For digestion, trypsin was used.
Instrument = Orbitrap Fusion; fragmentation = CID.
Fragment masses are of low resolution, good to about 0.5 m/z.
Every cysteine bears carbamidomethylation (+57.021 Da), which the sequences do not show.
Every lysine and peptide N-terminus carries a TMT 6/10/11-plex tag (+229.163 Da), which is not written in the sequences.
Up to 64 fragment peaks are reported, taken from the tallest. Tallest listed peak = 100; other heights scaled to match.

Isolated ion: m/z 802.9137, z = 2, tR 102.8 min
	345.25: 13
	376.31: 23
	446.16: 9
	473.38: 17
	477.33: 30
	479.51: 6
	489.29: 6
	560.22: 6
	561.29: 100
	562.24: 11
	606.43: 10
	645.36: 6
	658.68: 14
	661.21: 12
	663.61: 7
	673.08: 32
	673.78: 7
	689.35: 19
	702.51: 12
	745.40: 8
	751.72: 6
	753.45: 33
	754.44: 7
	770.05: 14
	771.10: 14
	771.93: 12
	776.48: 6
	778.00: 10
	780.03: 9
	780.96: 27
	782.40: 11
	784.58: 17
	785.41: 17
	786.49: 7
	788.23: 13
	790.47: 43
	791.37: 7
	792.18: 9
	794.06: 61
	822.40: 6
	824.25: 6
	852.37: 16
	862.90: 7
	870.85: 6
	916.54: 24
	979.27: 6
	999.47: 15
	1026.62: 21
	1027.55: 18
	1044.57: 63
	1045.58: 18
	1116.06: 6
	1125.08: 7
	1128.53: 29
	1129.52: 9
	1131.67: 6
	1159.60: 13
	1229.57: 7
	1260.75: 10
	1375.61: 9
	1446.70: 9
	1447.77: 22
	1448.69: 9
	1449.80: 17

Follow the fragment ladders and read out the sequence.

The precursor at m/z 802.9137 with charge 2+ has a neutral mass of 1603.813 Da.

y ions read from the C-terminal end; the starting point is water plus a proton (19.018):
y1 376.31: +357.29 = K(+229.16)
y2 477.33: +101.02 = T
y3 606.43: +129.10 = E
y4 753.45: +147.02 = F
y5 916.54: +163.09 = Y
y6 1044.57: +128.03 = Q
y7 1159.60: +115.03 = D
y8 1260.75: +101.15 = T
From the final y ion to the full peptide (MH+): 344.07 = D with the terminal +229.16

b fragments, read from the N-terminus, starting with one proton (1.007):
b1 345.25: +344.24 = D with the terminal +229.16
b2 446.16: +100.91 = T
b3 561.29: +115.13 = D
b4 689.35: +128.06 = Q
b5 852.37: +163.02 = Y
b6 999.47: +147.10 = F
b7 1128.53: +129.06 = E
b8 1229.57: +101.04 = T
From the last b ion up to MH+ less water: 357.24 = K(+229.16)

Sequence matched: DTDQYFETK (theoretical mass 1603.814 Da).

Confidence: 99%
Matched peaks: b1 (345.25), y1 (376.31), b2 (446.16), y2 (477.33), b3 (561.29), b3 iso1 (562.24), y3 (606.43), b4 (689.35), y4 (753.45), y4 iso1 (754.44), precursor-H2O^2 (794.06), b5 (852.37), y5 (916.54), b6 (999.47), y6-H2O (1026.62), y6 (1044.57), y6 iso1 (1045.58), b7 (1128.53), b7 iso1 (1129.52), y7 (1159.60), b8 (1229.57), y8 (1260.75)